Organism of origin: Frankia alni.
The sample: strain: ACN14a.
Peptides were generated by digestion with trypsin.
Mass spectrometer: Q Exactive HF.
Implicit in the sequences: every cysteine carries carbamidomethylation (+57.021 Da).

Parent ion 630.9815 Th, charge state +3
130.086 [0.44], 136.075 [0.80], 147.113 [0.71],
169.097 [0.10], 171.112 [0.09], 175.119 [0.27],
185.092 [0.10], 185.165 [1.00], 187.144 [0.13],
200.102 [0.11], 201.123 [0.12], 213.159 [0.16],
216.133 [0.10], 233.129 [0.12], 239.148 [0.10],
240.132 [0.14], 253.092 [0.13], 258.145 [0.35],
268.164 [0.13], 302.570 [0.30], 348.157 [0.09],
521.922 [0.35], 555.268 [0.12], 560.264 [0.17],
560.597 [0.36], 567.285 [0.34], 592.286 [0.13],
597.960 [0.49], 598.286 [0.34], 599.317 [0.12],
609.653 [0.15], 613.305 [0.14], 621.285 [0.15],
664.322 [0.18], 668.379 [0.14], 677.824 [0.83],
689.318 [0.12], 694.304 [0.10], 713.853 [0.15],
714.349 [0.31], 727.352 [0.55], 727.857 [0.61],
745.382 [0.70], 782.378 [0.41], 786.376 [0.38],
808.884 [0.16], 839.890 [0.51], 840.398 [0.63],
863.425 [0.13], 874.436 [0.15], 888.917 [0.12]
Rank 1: VLDHNDIFRDEVYQK (99%)
Modifications: none | Formula: C84H127N23O27 | Monoisotopic mass: 1889.9272 Da | Error: -2.4 ppm | Backbone bonds with an ion: 10 of 14 | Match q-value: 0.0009 | Protein match: Nitrogenase molybdenum-iron protein beta chain (nifK, Q0RAV6) | Protein positions: 15-29
Peak labels:
  185.165 a2
  677.824 b11++
  136.075 imm(Y)
  147.113 y1
  840.398 y13++ M+1
  727.857 b12++ M+1
  727.352 b12++
  839.890 y13++
  597.960 y14+++
  130.086 y1-NH3
  782.378 y12++
  521.922 y12+++
  258.145 y2-NH3
  560.264 y13+++
  808.884 b13++
  213.159 b2
  713.853 y11++
  613.305 b10++
  253.092 int DH
  233.129 b4++
  599.317 y9++
  694.304 b6